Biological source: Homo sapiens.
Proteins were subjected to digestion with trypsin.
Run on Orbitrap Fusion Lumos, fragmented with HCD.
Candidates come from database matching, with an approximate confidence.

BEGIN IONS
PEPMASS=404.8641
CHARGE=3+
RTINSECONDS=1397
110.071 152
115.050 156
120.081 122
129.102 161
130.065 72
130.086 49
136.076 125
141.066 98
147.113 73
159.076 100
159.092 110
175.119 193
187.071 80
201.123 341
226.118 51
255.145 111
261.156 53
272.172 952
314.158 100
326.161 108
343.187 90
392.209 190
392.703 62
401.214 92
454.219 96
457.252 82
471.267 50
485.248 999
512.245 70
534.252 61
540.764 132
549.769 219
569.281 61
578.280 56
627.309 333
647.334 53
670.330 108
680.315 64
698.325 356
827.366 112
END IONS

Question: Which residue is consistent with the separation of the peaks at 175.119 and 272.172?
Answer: A difference of 97.053 is observed; it matches proline (P), residue mass 97.053.

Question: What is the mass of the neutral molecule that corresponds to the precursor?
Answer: By the relation M = (m/z − 1.00728) × 3, M is 1211.570 Da.

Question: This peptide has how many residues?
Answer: It contains 10 residues.

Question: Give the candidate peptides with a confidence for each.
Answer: GGEWRPEEPR (99%)

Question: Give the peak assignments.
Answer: y7++ (485.248); y2 (272.172); y5 (627.309); y8++ (549.769); y1 (175.119); y6++ (392.209); b2 (115.050); y8-H2O++ (540.764); y2-NH3 (255.145); imm(W) (159.092); y5++ (314.158); internal GE-CO (159.076); y3 (401.214); internal WR (343.187); internal GE (187.071); y4-H2O (512.245); internal EWRP (569.281); y9++ (578.280)

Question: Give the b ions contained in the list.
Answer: b2.

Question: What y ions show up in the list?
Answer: y1, y2, y3, y5, y6, y7, y8 and y9.

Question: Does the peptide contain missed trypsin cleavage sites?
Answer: No, none.

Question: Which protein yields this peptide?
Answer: Isoform 2 of Protein RUFY3 (RUFY3, Q7L099-2), residues 22 to 31.